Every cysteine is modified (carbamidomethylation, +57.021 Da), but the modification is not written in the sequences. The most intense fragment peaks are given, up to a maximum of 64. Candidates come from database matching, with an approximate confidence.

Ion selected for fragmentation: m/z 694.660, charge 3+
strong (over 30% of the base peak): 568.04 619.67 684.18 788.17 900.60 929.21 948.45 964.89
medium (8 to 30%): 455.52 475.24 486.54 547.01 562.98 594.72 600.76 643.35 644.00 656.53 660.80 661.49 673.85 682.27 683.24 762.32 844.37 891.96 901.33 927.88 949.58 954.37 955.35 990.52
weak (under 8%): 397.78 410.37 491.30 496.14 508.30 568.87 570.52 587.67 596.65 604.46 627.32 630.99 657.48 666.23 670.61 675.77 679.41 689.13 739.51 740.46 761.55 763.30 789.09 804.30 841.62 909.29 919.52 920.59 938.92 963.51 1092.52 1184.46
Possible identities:
1) GPAGPQGPRGDK(+15.99)GETGEQGDR [99%]
Modified residues: oxidation on K12
Chemical formula: C82H132N30O34
Theoretical neutral mass: 2080.9522 Da
Share of listed intensity explained: 50%
Backbone bonds with an ion: 9 of 20
Protein match: Collagen alpha-1(I) chain (COL1A1, P02452)
Residues: 1085-1105
Measured neutral mass: 2080.958 Da
Order not fixed by the main ion series: G1-P2, P5-Q6, G7-D11, G13-E14, T15-E17, Q18-D20
What each peak is: y4 at 475.24; b6-17 at 491.30; b6 at 508.30; y10^2+ at 547.01; b12^2+ at 568.04; y17^3+ at 600.76; y18^3+ at 619.67; y6-18 or y19^3+ at 643.35; b14^2+ at 660.80; y7 at 762.32; y7 isotope at 763.30; y15^2+ at 788.17; b17^2+ at 804.30; y17^2+ at 900.60; y18^2+ at 929.21; y9 at 948.45; y9 isotope at 949.58; b20^2+ at 954.37; y19^2+ at 964.89; b11 at 990.52; y10 at 1092.52

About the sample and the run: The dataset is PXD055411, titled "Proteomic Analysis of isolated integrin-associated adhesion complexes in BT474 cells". This one is from Homo sapiens. Conditions of this sample: strain: BT474; material: isolated integrin-associated adhesion complexes. The instrument used was LTQ FT. Expect fragment mass errors of up to 0.5 m/z.